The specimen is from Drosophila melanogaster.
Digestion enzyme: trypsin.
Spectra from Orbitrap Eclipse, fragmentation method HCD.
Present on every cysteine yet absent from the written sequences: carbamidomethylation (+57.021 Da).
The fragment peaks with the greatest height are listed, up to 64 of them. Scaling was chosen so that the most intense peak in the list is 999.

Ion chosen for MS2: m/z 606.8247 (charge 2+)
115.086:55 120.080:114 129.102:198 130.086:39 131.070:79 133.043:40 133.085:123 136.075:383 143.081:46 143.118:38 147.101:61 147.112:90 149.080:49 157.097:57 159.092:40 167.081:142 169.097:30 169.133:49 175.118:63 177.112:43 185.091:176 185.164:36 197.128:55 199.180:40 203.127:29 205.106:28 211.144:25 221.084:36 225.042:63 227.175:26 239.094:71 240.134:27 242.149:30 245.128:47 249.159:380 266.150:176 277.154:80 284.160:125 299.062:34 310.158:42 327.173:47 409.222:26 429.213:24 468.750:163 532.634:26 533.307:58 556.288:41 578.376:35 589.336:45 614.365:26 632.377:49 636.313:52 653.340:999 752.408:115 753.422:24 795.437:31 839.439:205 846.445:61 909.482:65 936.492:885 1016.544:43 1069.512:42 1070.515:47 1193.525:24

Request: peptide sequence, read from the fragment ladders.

The precursor m/z of 606.8247 at charge 2+ translates to a neutral mass of 1211.635 Da.

y ladder as read from the C-terminus, with water plus a proton (19.018) as the base:
y1 175.118: +156.100 = R
y3 409.222: +234.104 = possibly A + Y, or F + S, or H + P (order not shown)
y4 556.288: +147.066 = F
y5 653.340: +97.052 = P
y6 752.408: +99.068 = V
y7 839.439: +87.031 = S
y8 936.492: +97.053 = P
MH+ exceeds the last y ion by 276.15, corresponding to possibly L/I + Y (order not shown)

Reading, N- to C-terminus: [276.15]PSVPF[234.104]R (unresolved stretches are given as masses).

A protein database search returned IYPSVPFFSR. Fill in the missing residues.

Gap 276.15 -> IY (276.147)
Gap 234.104 -> FS (234.100)
Total: 1211.634 Da calculated, 1211.635 Da from the precursor.

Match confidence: 0.99
Ions assigned: F immonium 120.080 | Y immonium 136.075 | internal PS-CO 157.097 | internal PS-H2O 167.081 | internal VP-CO 169.133 | y1 175.118 | internal PS 185.091 | internal VP 197.128 | internal PF 245.128 | a2 249.159 | internal PSV-H2O 266.150 | b2 277.154 | internal PSV 284.160 | y5^2+ 327.173 | y3 409.222 | y8^2+ 468.750 | y4 556.288 | y5-NH3 636.313 | y5 653.340 | y6 752.408 | y7 839.439 | y8 936.492